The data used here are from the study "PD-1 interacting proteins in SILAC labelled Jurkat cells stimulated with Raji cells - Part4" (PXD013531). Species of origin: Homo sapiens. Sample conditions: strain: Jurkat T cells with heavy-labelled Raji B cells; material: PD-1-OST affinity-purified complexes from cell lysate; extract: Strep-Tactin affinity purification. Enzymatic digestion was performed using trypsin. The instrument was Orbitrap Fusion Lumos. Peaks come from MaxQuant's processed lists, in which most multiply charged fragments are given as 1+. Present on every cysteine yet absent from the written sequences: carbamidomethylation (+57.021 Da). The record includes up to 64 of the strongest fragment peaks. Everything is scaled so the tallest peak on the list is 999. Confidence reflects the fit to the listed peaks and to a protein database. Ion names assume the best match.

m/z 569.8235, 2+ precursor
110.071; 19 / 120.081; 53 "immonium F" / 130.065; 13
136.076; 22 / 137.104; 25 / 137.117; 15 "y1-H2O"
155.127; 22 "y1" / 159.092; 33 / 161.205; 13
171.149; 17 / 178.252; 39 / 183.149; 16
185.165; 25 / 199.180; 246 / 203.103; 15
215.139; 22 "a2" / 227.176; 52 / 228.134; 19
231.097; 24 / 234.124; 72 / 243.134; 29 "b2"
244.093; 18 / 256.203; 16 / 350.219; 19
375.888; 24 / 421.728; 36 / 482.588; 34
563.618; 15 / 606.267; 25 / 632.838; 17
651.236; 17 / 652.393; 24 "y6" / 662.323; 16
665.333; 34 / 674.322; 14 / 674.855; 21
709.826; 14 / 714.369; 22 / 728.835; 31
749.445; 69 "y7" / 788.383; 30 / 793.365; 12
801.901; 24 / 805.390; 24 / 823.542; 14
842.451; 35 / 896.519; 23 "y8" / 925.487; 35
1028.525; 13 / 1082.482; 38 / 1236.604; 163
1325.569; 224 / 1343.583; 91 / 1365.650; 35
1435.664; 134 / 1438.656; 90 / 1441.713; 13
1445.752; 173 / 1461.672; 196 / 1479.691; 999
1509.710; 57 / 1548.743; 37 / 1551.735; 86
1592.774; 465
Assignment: LEFPPGFPVK(+8.01) (likely)
Neutral mass: 1137.632 Da